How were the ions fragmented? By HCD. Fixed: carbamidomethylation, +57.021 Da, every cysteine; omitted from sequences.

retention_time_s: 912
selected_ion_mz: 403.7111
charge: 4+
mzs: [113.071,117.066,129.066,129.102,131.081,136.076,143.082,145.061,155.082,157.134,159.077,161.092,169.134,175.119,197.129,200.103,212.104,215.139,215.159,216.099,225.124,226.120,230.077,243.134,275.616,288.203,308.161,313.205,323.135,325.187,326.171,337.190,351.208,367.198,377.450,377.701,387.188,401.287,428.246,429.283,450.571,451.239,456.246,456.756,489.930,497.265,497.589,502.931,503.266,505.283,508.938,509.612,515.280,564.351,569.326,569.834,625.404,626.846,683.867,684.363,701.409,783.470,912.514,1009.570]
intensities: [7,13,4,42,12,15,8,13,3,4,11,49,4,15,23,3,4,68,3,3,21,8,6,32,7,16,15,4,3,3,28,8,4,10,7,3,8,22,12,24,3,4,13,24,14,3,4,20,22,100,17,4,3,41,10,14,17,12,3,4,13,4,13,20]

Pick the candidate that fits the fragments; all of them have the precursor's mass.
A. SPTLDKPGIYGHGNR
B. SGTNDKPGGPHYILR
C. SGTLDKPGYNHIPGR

Chosen: B (SGTNDKPGGPHYILR).

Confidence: 99%
Peak identities: {"175.119": "y1 +R", "288.203": "y2 +L", "401.287": "y3 +I", "564.351": "y4 +Y", "701.409": "y5 +H", "351.208": "y5++", "428.246": "y7++ +GP", "912.514": "y8 +G", "456.756": "y8++", "1009.570": "y9 +P", "505.283": "y9++", "337.190": "y9+++", "569.326": "y10++ +K", "626.846": "y11++ +D", "683.867": "y12++ +N", "456.246": "y12+++", "489.930": "y13+++ +T", "508.938": "y14+++ +G", "145.061": "b2 +SG", "117.066": "a2", "131.081": "int(GT-CO)", "155.082": "int(PG)", "159.077": "int(GT)", "212.104": "int(PGG)", "216.099": "int(TN)", "230.077": "int(ND)", "136.076": "immonium Y", "684.363": "y12++ 13C"}